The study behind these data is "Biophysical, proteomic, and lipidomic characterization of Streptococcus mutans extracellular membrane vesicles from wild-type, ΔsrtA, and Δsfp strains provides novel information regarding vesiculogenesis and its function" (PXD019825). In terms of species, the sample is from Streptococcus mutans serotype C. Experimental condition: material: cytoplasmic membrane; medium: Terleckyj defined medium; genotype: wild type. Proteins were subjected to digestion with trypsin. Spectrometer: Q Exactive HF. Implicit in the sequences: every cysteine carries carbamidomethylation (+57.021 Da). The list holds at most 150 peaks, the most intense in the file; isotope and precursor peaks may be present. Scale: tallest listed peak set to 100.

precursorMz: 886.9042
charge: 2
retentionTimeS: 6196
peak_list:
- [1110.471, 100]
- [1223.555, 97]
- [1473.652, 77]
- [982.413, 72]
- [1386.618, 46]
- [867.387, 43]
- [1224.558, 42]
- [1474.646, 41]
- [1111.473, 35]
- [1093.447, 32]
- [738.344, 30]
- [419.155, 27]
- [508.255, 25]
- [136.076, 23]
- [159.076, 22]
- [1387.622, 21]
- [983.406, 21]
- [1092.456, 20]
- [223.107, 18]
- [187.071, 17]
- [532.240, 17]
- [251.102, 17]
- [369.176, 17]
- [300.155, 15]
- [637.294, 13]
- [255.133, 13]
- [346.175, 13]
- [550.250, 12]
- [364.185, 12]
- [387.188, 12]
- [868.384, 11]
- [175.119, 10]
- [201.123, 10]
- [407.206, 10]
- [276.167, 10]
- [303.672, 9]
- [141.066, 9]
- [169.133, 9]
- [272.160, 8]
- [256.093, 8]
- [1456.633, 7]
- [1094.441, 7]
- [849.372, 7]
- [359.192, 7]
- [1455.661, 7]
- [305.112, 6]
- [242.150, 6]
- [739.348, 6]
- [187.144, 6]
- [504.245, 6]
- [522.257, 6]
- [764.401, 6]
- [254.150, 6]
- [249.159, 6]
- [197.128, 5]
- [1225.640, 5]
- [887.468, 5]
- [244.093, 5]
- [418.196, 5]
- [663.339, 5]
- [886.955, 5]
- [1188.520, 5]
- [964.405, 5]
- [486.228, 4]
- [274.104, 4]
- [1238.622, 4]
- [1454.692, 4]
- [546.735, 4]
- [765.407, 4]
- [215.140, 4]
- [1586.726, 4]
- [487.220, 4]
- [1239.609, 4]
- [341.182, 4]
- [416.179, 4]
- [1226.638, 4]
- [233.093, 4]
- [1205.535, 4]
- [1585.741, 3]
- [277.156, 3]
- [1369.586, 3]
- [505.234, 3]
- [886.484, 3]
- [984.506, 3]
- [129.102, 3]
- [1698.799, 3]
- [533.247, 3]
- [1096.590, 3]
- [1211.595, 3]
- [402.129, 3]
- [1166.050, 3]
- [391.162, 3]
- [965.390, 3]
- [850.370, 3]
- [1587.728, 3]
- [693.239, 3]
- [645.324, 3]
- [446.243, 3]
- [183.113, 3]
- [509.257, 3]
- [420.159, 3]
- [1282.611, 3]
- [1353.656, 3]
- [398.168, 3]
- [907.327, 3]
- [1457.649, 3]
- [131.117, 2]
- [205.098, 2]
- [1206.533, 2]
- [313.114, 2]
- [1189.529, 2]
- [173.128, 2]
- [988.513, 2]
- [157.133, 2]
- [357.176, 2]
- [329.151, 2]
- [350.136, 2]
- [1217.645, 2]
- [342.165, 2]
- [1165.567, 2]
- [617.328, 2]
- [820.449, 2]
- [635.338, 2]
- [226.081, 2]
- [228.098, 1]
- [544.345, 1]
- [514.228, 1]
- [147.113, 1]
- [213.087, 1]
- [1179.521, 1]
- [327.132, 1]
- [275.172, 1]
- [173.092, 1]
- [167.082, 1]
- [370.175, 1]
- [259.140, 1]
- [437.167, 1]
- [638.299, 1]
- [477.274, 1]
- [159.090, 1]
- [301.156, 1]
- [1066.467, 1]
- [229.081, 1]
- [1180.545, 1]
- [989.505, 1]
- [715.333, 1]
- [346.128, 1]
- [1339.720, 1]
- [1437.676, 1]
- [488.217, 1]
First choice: N(deam)AISYLQDETETMTR - 0.99
Modified residues: deamidation on N1; Molecular formula: C73H117N19O30S; Theoretical neutral mass: 1771.7934 Da; Precursor error: +0.2 ppm; Organism: Streptococcus mutans; Measured neutral mass: 1771.794 Da; Order taken from the database: N1-A2
Fragment ions: {"136.08": "immonium Y", "159.08": "a2", "173.13": "internal IS-CO", "175.12": "y1", "183.11": "internal IS-H2O", "187.07": "b2", "201.12": "internal IS", "223.11": "internal SY-CO", "233.09": "internal SY-H2O", "242.15": "internal LQ", "244.09": "internal QD", "249.16": "internal YL-CO", "251.10": "internal SY", "259.14": "y2-NH3", "272.16": "a3", "276.17": "y2", "277.16": "internal YL", "300.16": "b3", "301.16": "b3 M+1", "346.18": "internal ISY-H2O", "357.18": "internal LQD", "359.19": "a4", "364.19": "internal ISY", "369.18": "b4-H2O", "387.19": "b4", "407.21": "y3", "477.27": "internal ISYL", "508.26": "y4", "509.26": "y4 M+1", "522.26": "a5", "532.24": "b5-H2O", "533.25": "b5-H2O M+1", "546.74": "y9-H2O²⁺", "550.25": "b5", "635.34": "a6", "637.29": "y5", "638.30": "y5 M+1", "645.32": "b6-H2O", "663.34": "b6", "738.34": "y6", "739.35": "y6 M+1", "849.37": "y7-H2O", "850.37": "y7-H2O M+1", "867.39": "y7", "868.38": "y7 M+1", "964.41": "y8-H2O", "965.39": "y8-NH3", "982.41": "y8", "1092.46": "y9-H2O", "1093.45": "y9-NH3", "1094.44": "y9-NH3 M+1", "1110.47": "y9", "1111.47": "y9 M+1", "1205.54": "y10-H2O", "1206.53": "y10-H2O M+1", "1223.56": "y10", "1224.56": "y10 M+1", "1369.59": "y11-NH3", "1386.62": "y11", "1387.62": "y11 M+1", "1456.63": "y12-NH3", "1457.65": "y12-NH3 M+1", "1473.65": "y12", "1474.65": "y12 M+1", "1586.73": "y13", "1587.73": "y13 M+1"}